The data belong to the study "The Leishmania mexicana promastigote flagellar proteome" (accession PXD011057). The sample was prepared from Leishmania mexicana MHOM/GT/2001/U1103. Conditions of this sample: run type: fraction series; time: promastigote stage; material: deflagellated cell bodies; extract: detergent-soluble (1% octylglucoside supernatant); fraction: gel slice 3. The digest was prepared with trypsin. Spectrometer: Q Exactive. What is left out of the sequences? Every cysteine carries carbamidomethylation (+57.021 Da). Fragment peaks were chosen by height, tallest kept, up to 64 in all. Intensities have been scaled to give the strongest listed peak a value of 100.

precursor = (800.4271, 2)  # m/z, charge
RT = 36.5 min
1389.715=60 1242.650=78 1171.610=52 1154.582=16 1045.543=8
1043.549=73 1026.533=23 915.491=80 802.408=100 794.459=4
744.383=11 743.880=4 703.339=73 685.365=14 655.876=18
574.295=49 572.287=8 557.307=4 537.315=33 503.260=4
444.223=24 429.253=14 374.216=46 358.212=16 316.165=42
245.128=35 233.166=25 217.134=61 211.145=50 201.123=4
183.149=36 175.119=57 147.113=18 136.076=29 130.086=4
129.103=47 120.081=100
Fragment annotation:
120.08 Imm-F
175.12 y1
183.15 a2
211.15 b2
217.13 PF-CO internal
245.13 PF internal
316.17 PFA internal
358.21 b3
374.22 y4
429.25 b4
444.22 PFAQ internal
503.26 y5
557.31 b5
572.29 PFAQQ internal
574.30 y6
685.37 b6
703.34 y7
802.41 y8
915.49 y9
1026.53 y10-NH3
1043.55 y10
1154.58 y11-NH3
1171.61 y11
1242.65 y12
1389.72 y13
Likeliest peptide: LPFAQQLVEAEGAAR
ID confidence: 0.99
Modified residues: none | Formula: C71H114N20O22 | Calculated monoisotopic mass: 1598.8417 Da | Precursor error: -1.3 ppm | Matched intensity: 84% | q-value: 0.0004 | Protein match: Uncharacterized protein (LMXM_31_0950, E9B2L9) | Residues: 652-666 | Residues whose order the peaks leave open: L1-P2, G12-A14